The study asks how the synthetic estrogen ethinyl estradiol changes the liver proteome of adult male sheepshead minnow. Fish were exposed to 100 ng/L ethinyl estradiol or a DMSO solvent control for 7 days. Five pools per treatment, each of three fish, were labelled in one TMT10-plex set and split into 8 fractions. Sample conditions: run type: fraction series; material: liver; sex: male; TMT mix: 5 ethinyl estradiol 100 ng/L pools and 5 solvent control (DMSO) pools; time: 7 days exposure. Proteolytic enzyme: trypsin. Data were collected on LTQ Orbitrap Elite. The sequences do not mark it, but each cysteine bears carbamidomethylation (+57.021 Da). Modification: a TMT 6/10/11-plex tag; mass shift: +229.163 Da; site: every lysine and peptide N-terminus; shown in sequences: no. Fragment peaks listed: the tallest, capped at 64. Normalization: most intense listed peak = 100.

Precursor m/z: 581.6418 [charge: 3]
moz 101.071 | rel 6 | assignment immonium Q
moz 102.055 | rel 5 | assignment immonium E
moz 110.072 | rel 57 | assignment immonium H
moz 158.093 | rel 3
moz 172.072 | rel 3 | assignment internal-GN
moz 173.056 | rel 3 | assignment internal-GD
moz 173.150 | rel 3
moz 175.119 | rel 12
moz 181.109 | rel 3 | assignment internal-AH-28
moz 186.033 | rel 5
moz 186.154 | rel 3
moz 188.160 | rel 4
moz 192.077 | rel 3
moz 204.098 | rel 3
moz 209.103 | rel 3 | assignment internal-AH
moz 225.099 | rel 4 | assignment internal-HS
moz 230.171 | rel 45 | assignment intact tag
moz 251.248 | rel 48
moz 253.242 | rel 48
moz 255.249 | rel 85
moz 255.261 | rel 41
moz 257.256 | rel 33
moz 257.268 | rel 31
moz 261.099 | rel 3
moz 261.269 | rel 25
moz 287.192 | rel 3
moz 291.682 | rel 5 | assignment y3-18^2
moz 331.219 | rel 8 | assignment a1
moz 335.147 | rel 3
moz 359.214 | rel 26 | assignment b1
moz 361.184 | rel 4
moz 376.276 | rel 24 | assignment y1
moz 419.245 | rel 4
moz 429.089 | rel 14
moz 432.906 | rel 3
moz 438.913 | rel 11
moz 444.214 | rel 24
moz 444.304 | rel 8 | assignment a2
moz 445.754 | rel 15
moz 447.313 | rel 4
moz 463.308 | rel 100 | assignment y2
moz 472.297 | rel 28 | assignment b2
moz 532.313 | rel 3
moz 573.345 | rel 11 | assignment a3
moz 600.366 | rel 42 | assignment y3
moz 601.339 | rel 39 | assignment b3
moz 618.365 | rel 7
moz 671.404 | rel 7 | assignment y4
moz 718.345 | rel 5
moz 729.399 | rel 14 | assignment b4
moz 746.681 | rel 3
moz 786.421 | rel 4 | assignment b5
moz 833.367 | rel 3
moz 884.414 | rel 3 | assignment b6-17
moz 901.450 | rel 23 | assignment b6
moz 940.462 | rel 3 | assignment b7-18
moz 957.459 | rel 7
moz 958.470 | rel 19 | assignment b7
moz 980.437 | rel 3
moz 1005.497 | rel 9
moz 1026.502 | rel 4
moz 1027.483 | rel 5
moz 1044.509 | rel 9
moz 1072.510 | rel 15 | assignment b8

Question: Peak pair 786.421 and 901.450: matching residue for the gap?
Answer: It works out to 115.029, which fits aspartate (D) (residue mass 115.027).

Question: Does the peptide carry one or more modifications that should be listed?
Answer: No modifications to list.

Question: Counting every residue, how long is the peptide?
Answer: A total of 12 residues.

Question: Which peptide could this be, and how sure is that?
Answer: ELEQGDGNAHSK (confidence 0.99)

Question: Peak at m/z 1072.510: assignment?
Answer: Ion: b8. m/z: 1072.510. Corresponds to the first 8 residues (ELEQGDGN), charge 1+.

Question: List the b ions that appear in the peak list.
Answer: b1, b2, b3, b4, b5, b6, b7 and b8.

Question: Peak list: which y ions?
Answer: y1, y2, y3 and y4.